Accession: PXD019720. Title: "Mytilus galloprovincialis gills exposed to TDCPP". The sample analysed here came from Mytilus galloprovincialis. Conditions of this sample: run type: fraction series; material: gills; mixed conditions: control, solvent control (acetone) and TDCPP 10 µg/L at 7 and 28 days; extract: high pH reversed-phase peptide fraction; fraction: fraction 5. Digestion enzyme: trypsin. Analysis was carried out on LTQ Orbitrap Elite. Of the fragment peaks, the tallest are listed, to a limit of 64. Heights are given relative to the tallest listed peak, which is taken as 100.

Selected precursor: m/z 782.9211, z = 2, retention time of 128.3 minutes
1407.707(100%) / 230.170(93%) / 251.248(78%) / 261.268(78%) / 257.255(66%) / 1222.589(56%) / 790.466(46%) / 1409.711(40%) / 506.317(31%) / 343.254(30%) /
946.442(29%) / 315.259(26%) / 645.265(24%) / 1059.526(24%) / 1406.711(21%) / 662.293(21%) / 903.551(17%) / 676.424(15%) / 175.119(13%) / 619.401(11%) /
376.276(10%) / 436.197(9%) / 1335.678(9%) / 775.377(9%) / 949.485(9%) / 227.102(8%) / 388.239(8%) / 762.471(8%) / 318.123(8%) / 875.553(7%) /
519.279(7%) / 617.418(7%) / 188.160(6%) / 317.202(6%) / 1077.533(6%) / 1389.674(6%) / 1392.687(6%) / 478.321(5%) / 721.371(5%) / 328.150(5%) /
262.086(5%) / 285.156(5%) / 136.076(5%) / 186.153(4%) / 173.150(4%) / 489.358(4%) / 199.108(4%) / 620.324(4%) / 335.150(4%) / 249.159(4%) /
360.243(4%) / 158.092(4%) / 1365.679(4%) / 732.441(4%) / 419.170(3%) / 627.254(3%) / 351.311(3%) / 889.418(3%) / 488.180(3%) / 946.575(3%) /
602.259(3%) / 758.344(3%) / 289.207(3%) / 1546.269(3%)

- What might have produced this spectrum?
  (tmt)-IYIGNLPETC(cam)R [0.99]

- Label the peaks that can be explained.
  y1: 175.12
y2: 335.15
y3: 436.20
y5: 662.29
y6: 775.38
y7: 889.42
y8: 946.44
y9: 1059.53
y10: 1222.59
b1: 343.25
b2: 506.32
b3: 619.40
b4: 676.42
b5: 790.47
b6: 903.55
y1-NH3: 158.09
y2-NH3: 318.12
y3-NH3: 419.17
y5-NH3: 645.27
y6-NH3: 758.34
a1: 315.26
a2: 478.32
a5: 762.47
a6: 875.55
internal IGN: 285.16
internal PET: 328.15
internal PETC(cam): 488.18
immonium Y: 136.08
whole tag: 230.17

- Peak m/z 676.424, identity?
  Peak at m/z 676.424, assigned b4: the first 4 residues (IYIG), charge 1+.